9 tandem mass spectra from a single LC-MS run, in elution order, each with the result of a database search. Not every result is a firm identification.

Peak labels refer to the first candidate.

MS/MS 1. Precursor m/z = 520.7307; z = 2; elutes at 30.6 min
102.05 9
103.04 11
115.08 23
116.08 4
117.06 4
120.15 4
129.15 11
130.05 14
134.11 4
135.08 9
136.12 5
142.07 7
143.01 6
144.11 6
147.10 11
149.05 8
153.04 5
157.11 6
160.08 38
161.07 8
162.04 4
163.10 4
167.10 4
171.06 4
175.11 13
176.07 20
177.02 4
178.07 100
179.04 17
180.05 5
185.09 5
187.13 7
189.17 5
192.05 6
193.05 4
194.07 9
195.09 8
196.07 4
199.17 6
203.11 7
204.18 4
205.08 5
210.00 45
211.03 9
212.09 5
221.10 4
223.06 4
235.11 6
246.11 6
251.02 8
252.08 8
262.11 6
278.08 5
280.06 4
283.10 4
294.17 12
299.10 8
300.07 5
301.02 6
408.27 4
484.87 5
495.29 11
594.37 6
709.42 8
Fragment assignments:
ion	m/z
y1 +K	147.10
y2 +F	294.17
y3 +N	408.27
y4 +S	495.29
y5 +V	594.37
y6 +D	709.42
b2 +DS	203.11
y1-H2O	129.15
y1-NH3	130.05
b2-H2O	185.09
a2	175.11
F immonium	120.15
Putative IDs:
#1 DSEDVSNFK, probability 90%
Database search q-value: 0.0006
Observed mass: 1039.447 Da

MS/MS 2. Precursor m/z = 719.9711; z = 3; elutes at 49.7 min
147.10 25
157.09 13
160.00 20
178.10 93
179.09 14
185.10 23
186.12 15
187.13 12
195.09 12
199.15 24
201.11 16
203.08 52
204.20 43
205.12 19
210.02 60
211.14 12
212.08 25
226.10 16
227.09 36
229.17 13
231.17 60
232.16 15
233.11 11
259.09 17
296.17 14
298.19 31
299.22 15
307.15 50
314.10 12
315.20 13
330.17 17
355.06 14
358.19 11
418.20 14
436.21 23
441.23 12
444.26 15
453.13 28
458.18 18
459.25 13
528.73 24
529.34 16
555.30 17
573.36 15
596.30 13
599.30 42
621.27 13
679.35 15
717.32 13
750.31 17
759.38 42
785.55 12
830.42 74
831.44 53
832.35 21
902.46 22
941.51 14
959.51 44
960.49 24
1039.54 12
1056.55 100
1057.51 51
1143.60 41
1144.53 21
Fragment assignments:
ion	m/z
y1 +K	147.10
y2 +C[+57.0215]	307.15
y3 +E	436.21
y4 +Y	599.30
y5 +C[+57.0215]	759.38
y6 +A	830.42
y7 +E	959.51
y8 +P	1056.55
y9 +S	1143.60
b2 +TE	231.17
b3 +V	330.17
b6 +EEE	717.32
b8 +NA	902.46
b4-H2O	441.23
a2	203.08
y7 isotope	960.49
y8 isotope	1057.51
y9 isotope	1144.53
Putative IDs:
#1 TEVEEENALSPEAC[+57.0215]YEC[+57.0215]K, probability 99%
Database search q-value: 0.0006
Observed mass: 2156.891 Da

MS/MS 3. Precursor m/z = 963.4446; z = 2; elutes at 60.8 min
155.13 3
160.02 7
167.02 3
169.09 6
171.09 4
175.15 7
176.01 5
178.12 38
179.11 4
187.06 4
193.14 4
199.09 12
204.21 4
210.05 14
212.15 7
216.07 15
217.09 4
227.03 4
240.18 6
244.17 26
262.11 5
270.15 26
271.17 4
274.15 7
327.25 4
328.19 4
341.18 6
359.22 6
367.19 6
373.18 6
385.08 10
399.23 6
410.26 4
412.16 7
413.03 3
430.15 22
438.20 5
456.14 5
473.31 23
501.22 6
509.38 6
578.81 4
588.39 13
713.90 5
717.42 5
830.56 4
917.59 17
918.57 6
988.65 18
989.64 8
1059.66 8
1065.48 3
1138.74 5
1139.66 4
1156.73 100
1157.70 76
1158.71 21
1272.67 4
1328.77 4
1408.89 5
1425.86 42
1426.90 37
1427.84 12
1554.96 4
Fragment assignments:
ion	m/z
y1 +R	175.15
y3 +LA	359.22
y5 +DN	588.39
y6 +E	717.42
y7 +L	830.56
y8 +S	917.59
y9 +A	988.65
y10 +A	1059.66
y11 +P	1156.73
y11 2+	578.81
y13 +GD	1328.77
y14 +P	1425.86
b2 +[+57.0215]-GE	244.17
b3 +E	373.18
b4 +G	430.15
b5 +A	501.22
y11-H2O	1138.74
b4-H2O	412.16
a2	216.07
y4 or a5	473.31
y8 isotope	918.57
y9 isotope	989.64
y11 isotope	1157.70
y14 isotope	1426.90
Putative IDs:
#1 [+57.0215]-GEEGAPGDPAASLEDNLAR, probability 70%
Observed mass: 1924.875 Da

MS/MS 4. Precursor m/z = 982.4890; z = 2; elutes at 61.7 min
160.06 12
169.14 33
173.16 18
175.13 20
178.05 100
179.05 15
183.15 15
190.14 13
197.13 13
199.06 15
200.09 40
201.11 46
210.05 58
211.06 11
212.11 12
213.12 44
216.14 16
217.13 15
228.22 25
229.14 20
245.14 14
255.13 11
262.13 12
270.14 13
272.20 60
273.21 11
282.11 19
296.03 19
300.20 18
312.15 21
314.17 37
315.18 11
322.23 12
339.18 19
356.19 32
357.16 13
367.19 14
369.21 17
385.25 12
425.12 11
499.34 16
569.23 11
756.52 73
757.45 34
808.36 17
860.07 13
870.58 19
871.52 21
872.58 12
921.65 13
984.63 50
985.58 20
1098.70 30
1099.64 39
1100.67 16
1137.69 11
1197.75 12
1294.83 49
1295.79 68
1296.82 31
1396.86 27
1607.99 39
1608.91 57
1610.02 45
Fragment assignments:
ion	m/z
y1 +R	175.13
y2 +P	272.20
y3 +I	385.25
y4 +N	499.34
y6 +QE	756.52
y7 +N[+0.9840]	871.52
y8 +I	984.63
y9 +D	1099.64
y11 +PV	1295.79
y12 +T	1396.86
y14 +PD	1608.91
b2 +NL	228.22
b3 +Q	356.19
y15-H2O 2+	860.07
b3-NH3	339.18
a2	200.09
y6 isotope	757.45
y7 isotope	872.58
y8 isotope	985.58
y9 isotope	1100.67
y11 isotope	1296.82
y14 isotope	1610.02
Putative IDs:
#1 NLQPDTPVDIN[+0.9840]QENIPR, probability 75%
#2 NLQPDTPVDINQ[+0.9840]ENIPR, probability 15%
Observed mass: 1962.963 Da

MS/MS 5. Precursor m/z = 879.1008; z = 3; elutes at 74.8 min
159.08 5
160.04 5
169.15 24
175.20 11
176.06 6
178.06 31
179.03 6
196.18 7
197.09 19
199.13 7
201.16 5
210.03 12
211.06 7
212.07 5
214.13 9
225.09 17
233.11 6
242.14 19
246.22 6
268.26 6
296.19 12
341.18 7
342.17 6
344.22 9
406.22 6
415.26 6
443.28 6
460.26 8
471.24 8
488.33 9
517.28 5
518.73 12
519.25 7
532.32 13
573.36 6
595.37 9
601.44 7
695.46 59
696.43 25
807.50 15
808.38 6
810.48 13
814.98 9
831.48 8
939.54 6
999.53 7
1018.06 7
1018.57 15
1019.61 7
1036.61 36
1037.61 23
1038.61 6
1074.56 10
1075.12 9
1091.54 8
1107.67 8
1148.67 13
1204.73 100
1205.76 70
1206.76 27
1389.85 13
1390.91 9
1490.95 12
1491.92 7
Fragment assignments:
ion	m/z
y1 +R	175.20
y4 +PLF	532.32
y5 +Y	695.46
y6 +D	810.48
y7 +E	939.54
y8 +P	1036.61
y9 +A	1107.67
y10 +P	1204.73
y12 +GK	1389.85
y13 +T	1490.95
y17 2+	1018.06
y18 2+ +L	1074.56
y21 3+ +PVF	831.48
b2 +[+57.0215]-SP	242.14
b3 +V	341.18
b4 +F	488.33
b5 +L	601.44
a2	214.13
a4	460.26
y5 isotope	696.43
y8 isotope	1037.61
y10 isotope	1205.76
y12 isotope	1390.91
y13 isotope	1491.92
Putative IDs:
#1 [+57.0215]-SPVFLYEDHTGKPAPEDYPLFR, probability 60%
Observed mass: 2634.281 Da

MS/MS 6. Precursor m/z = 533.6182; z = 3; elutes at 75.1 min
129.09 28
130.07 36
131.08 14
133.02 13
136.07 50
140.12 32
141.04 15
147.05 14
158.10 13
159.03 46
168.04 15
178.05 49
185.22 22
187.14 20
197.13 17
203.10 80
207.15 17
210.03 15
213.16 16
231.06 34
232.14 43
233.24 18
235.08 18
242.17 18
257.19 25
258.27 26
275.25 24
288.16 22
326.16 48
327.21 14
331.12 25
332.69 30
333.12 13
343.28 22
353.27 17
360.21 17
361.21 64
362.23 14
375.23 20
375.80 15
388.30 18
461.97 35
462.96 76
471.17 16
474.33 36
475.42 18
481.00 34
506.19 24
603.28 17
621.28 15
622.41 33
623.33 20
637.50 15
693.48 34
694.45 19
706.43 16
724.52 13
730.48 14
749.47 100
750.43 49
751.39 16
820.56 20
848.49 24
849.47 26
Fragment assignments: no ion series assigned
Putative IDs: unknown
Observed mass: 1597.833 Da

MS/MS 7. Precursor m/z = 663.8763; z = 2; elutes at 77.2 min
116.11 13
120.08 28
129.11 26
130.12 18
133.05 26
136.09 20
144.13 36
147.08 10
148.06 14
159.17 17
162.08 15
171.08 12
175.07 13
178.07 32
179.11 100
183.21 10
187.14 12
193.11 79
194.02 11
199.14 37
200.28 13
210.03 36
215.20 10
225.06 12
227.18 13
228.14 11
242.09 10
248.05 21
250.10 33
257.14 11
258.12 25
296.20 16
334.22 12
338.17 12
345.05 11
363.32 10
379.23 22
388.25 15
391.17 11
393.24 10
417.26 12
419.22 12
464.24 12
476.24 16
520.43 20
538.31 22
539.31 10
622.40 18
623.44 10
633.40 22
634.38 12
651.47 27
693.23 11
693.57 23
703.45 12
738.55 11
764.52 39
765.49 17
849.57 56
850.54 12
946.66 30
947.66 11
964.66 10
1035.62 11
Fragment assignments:
ion	m/z
y1 +C[+57.0215]	179.11
y2 +A	250.10
y3 +L	363.32
y4 +T	464.24
b2 +LL	227.18
b5 +SHS	538.31
b6 +L	651.47
b7 +L	764.52
b9 +VT	964.66
b3-H2O	296.20
b5-H2O	520.43
b6-H2O	633.40
b9-H2O	946.66
a2	199.14
b5 isotope	539.31
b7 isotope	765.49
b9-H2O isotope	947.66
Putative IDs:
#1 LLSHSLLVTLAC[+57.0215], probability 99%
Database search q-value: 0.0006
Observed mass: 1325.738 Da

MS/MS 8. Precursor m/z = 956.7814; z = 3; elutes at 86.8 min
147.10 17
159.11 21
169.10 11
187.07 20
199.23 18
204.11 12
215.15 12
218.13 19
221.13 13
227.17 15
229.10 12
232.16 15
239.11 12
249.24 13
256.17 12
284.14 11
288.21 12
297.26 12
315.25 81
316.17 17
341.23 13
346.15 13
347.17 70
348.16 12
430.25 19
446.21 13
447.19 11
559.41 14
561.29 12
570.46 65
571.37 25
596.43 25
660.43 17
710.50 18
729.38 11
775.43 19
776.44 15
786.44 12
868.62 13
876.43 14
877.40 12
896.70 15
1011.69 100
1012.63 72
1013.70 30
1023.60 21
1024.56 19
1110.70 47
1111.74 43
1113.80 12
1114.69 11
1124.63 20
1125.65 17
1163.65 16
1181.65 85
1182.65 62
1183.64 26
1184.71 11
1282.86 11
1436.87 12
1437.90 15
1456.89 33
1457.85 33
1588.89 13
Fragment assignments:
ion	m/z
y1 +K	147.10
y2 +A	218.13
y3 +P	315.25
y4 +D	430.25
y5 +E	559.41
y6 +T	660.43
y7 +D	775.43
y8 +T	876.43
y9 +F	1023.60
y10 +T	1124.63
y11 +G	1181.65
b2 +VR	256.17
b5 +LLN	596.43
b6 +N	710.50
b7 +W	896.70
b8 +D	1011.69
b9 +V	1110.70
b12 +C[+57.0215]AD	1456.89
y3-H2O	297.26
y11-H2O	1163.65
a7	868.62
W immonium	159.11
b8 isotope	1012.63
y10 isotope	1125.65
y11 isotope	1182.65
b12 isotope	1457.85
Putative IDs:
#1 VRLLNNWDVC[+57.0215]ADMVGTFTDTEDPAK picked at isotope +1, probability 70%
Observed mass: 2867.322 Da (M+1 peak)

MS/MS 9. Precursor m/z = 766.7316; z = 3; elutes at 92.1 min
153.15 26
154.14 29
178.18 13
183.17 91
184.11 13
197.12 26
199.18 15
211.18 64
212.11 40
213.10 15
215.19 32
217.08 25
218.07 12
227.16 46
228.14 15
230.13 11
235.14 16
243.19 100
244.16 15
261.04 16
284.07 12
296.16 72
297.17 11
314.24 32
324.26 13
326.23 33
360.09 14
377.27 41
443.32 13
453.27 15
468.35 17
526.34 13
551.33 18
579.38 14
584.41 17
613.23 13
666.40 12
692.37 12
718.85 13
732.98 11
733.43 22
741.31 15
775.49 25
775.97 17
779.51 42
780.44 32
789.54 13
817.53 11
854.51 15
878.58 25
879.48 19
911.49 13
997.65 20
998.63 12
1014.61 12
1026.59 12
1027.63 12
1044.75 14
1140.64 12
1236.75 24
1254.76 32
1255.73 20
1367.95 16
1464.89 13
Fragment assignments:
ion	m/z
y13	1464.89
y13 2+	732.98
y14 2+ +I	789.54
b2 +IE	243.19
b4 +LS	443.32
b10 2+	584.41
a2	215.19
Putative IDs:
#1 IELSDYIHPVC[+57.0215]LPDKQTAAK, probability 25%
Observed mass: 2297.173 Da

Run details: The proteins had been digested by trypsin. Tandem mass spectra were obtained by HCD. The fragment scans are low resolution (about ±0.5 m/z).